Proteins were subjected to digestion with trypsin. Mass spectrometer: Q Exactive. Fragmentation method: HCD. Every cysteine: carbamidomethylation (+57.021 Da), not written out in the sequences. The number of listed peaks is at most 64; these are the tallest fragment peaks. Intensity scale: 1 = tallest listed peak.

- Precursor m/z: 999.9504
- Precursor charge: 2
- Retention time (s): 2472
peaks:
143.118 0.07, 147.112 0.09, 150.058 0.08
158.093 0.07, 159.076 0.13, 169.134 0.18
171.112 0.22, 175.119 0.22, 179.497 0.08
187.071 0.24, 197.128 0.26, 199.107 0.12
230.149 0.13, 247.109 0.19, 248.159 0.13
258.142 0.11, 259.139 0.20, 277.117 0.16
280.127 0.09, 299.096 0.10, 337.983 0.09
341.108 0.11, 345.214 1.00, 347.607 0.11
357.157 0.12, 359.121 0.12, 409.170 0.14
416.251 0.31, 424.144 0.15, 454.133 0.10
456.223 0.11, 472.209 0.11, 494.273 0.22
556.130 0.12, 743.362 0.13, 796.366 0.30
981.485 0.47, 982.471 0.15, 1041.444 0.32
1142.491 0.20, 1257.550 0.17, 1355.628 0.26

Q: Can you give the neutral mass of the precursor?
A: 1997.886 Da, from (m/z − 1.00728) × 2.

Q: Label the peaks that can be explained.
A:
147.112	y1+ +K
248.159	y2+ +T
345.214	y3+ +P
416.251	y4+ +A
796.366	y7+ +GCY
1041.444	y10+ +GGM
1142.491	y11+ +T
171.112	b2+ +IG
472.209	b5+ +EGD
743.362	b8+ +TGL
230.149	y2-H2O+
143.118	a2+
359.121	internal GEGD

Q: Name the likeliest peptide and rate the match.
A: IGEGDTGLNTGGMGCYAPTK
Posterior probability: 0.99